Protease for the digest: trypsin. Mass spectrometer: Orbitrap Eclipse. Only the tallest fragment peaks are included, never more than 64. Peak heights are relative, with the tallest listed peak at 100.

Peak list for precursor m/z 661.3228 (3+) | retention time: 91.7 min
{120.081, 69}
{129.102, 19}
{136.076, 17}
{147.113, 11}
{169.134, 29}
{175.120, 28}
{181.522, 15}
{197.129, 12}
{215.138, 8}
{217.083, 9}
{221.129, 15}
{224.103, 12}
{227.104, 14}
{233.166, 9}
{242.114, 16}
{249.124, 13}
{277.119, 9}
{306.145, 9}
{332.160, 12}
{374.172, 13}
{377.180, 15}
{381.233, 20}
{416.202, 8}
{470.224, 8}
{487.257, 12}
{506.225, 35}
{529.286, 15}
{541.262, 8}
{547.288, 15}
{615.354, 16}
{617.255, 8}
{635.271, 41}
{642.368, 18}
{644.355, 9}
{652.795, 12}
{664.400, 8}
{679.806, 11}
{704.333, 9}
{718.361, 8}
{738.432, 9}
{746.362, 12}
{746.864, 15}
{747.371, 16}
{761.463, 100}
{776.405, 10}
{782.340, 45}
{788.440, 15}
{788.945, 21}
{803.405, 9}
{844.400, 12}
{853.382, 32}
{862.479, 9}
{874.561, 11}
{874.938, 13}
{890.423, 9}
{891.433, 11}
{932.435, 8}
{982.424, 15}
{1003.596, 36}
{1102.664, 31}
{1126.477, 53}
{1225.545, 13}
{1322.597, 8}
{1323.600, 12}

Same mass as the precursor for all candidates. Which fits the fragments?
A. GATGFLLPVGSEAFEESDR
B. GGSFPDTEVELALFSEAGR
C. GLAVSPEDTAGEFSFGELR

Candidate A: GATGFLLPVGSEAFEESDR. The b and y ion matches total 11 for A, 1 for B and 1 for C.

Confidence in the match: 0.99
Peak identities: imm(F) (120.081), y10 (1126.477), y6 (782.340), y5 (635.271), y4 (506.225), y7 (853.382), y1 (175.120), b7-H2O (642.368), b6 (547.288), b6-H2O (529.286), y8 (982.424), y3 (377.180), y11 (1225.545), y12-H2O++ (652.795), y12 isotope (1323.600), int. TGF (306.145), y12 (1322.597), b5-H2O (416.202), y5-H2O (617.255)